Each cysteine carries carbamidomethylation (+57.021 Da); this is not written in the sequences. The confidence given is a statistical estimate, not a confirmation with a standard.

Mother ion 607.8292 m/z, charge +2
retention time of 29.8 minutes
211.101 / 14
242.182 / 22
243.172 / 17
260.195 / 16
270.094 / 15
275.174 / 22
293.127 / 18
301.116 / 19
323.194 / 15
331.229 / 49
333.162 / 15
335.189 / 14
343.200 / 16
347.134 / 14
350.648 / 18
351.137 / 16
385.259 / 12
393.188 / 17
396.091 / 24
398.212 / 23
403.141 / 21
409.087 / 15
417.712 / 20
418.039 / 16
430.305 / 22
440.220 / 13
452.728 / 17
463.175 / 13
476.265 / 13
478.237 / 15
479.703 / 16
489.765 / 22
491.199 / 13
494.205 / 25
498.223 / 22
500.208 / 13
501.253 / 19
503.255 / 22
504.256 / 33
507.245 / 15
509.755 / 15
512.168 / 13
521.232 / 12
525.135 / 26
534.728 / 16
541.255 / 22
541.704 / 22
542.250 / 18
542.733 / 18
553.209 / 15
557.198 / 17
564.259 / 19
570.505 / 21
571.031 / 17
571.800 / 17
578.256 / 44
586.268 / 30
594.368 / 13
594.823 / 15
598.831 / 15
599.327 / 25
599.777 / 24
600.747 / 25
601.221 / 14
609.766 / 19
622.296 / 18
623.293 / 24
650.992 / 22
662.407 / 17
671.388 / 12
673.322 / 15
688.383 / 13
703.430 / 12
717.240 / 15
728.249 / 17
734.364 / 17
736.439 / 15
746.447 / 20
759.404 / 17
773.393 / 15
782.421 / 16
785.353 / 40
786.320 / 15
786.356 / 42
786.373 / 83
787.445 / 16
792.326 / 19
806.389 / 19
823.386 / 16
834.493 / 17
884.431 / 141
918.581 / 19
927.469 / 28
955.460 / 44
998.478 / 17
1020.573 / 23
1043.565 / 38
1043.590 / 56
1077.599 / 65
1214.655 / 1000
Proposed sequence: HGGEGALYVALK
Posterior probability: 99%
Monoisotopic mass: 1213.6455 Da
Error: -1.4 ppm
Intensity explained: 49%
Cleavages seen: 7 of 11
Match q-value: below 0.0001
From protein: MuttS related protein (CCNA_03855, A0A0H3CCN6)
Order not shown by the fragments: G3-E4, G5-L7, L11-K12
Fragment assignments: y(2) (260.195), y(3) (331.229), y(4) (430.305), y(8) (834.493), y(10) (1020.573), y(11) (1077.599), b(7) (622.296), b(8) (785.353), b(8)++ (393.188), b(9) (884.431), b(10) (955.460), b(10)++ (478.237), y(2)-NH3 (243.172), b(6)-H2O (491.199), a(10) (927.469), precursor-H2O++ (598.831), precursor-NH3++ (599.327), precursor (1214.655)

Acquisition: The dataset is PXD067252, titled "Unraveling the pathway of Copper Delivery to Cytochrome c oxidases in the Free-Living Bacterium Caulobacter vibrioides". Organism of origin: Caulobacter vibrioides NA1000. Cleaved with trypsin. Tandem mass spectra were obtained on timsTOF Pro.